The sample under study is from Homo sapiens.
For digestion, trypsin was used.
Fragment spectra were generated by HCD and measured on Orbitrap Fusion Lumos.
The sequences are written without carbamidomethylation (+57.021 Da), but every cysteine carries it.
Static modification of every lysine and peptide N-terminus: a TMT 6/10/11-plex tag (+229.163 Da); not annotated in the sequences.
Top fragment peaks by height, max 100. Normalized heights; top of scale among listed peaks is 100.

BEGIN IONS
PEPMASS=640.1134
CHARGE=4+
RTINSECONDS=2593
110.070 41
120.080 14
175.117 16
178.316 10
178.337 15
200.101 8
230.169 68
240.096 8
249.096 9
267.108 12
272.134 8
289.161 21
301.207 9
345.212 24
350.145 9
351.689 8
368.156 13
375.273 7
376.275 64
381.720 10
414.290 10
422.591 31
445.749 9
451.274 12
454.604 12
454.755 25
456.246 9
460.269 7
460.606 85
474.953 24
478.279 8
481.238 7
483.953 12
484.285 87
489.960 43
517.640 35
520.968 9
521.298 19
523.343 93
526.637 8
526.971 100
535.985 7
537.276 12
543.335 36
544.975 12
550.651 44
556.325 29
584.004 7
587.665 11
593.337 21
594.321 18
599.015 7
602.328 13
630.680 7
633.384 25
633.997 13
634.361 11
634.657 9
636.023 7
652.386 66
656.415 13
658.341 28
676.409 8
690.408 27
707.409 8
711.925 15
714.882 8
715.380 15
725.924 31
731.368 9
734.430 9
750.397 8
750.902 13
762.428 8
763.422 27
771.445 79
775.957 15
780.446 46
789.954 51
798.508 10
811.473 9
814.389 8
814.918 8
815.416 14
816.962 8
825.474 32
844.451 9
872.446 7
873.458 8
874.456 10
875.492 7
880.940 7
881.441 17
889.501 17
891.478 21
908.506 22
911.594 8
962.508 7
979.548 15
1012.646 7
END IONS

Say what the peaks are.
376.28,y1
523.34,y2
652.39,y3
780.45,y4
979.55,y6
301.21,b1
414.29,b2
543.34,b3
656.42,b4
771.45,b5
908.51,b6
454.76,b6^2
633.38,b7^2
422.59,b7^3
690.41,b8^2
460.61,b8^3
725.92,b9^2
484.29,b9^3
789.95,b10^2
526.97,b10^3
825.47,b11^2
550.65,b11^3
889.50,b12^2
593.34,b12^3
636.02,b13^3
762.43,y4-18
763.42,y4-17
381.72,y4-18^2
891.48,y5-17
962.51,y6-17
445.75,b6-18^2
816.96,b11-17^2
200.10,int(AQ)
110.07,imm(H)
120.08,imm(F)
230.17,tag ion

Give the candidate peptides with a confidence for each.
ALELDHKNAQAQQEFK (almost certain, 99%)